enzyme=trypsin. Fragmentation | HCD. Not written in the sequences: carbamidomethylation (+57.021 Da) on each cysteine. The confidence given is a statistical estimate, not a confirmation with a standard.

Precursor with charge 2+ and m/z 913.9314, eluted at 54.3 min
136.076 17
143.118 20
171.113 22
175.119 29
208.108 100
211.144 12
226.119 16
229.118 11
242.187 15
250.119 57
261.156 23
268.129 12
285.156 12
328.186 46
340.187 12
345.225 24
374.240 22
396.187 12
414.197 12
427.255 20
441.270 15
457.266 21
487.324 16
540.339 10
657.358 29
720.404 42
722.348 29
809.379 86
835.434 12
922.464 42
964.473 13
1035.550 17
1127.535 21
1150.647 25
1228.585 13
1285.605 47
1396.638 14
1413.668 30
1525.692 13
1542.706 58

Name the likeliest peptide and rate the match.
[+42.0106]-NKEQGTYEDFVEGLR
Probability: 99%
Not ruled out: none close

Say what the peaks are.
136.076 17 Y immonium
143.118 20 unknown
171.113 22 unknown
175.119 29 y1
208.108 100 unknown
211.144 12 unknown
226.119 16 unknown
229.118 11 unknown
242.187 15 unknown
250.119 57 unknown
261.156 23 unknown
268.129 12 b2-NH3
285.156 12 b2
328.186 46 unknown
340.187 12 unknown
345.225 24 y3
374.240 22 unknown
396.187 12 b3-H2O
414.197 12 b3
427.255 20 unknown
441.270 15 unknown
457.266 21 unknown
487.324 16 unknown
540.339 10 unknown
657.358 29 unknown
720.404 42 y6
722.348 29 unknown
809.379 86 unknown
835.434 12 y7
922.464 42 unknown
964.473 13 y8
1035.550 17 unknown
1127.535 21 y9
1150.647 25 unknown
1228.585 13 y10
1285.605 47 y11
1396.638 14 y12-NH3
1413.668 30 y12
1525.692 13 y13-NH3
1542.706 58 y13